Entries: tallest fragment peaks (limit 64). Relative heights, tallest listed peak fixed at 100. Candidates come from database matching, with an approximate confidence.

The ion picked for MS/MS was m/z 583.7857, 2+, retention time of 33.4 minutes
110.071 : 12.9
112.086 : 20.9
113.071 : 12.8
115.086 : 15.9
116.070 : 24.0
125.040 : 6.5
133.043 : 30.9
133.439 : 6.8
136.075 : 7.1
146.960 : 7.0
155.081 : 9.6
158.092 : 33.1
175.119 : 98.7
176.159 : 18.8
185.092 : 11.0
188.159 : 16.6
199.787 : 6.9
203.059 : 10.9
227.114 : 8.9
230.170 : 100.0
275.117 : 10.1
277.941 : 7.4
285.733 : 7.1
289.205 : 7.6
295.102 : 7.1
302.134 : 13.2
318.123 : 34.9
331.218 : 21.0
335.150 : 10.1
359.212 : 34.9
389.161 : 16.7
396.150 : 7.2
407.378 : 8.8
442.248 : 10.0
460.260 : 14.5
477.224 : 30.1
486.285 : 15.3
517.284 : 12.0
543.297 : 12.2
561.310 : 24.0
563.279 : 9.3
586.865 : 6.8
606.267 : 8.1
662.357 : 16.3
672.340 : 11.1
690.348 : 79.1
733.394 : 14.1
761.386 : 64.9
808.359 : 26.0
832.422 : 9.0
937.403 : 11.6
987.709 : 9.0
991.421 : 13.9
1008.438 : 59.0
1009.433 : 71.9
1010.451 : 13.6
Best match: [TMT6plex]-ETTEAAC[Carbamidomethyl]R 0.99
Chemical formula: C43[13C]4H80N13[15N]O18S
Precursor error: -2.7 ppm
Matched intensity: 62%
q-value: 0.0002
Taxon: Homo sapiens
Neutral mass: 1165.557 Da
Order not fixed by the main ion series: none
Explained peaks: y(1)+ +R at 175.119 | y(2)+ +C[Carbamidomethyl] at 335.150 | y(4)+ +AA at 477.224 | y(5)+ +E at 606.267 | y(7)+ +TT at 808.359 | b(1)+ +[TMT6plex]-E at 359.212 | b(2)+ +T at 460.260 | b(3)+ +T at 561.310 | b(4)+ +E at 690.348 | b(5)+ +A at 761.386 | b(6)+ +A at 832.422 | y(1)-NH3+ at 158.092 | y(2)-NH3+ at 318.123 | y(3)-NH3+ at 389.161 | b(2)-H2O+ at 442.248 | b(3)-H2O+ at 543.297 | b(4)-H2O+ at 672.340 | a(1)+ at 331.218 | a(4)+ at 662.357 | a(5)+ at 733.394 | TEA internal at 302.134 | immonium R-NH3 at 112.086 | immonium C(cam) at 133.043 | intact tag at 230.170

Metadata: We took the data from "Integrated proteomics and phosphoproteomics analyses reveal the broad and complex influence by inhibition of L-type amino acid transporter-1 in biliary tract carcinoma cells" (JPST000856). Derived from Homo sapiens. Recorded for this sample: strain: KKU-100; material: biliary tract cancer cells; extract: whole proteome. Digested with trypsin. Data acquired on Q Exactive.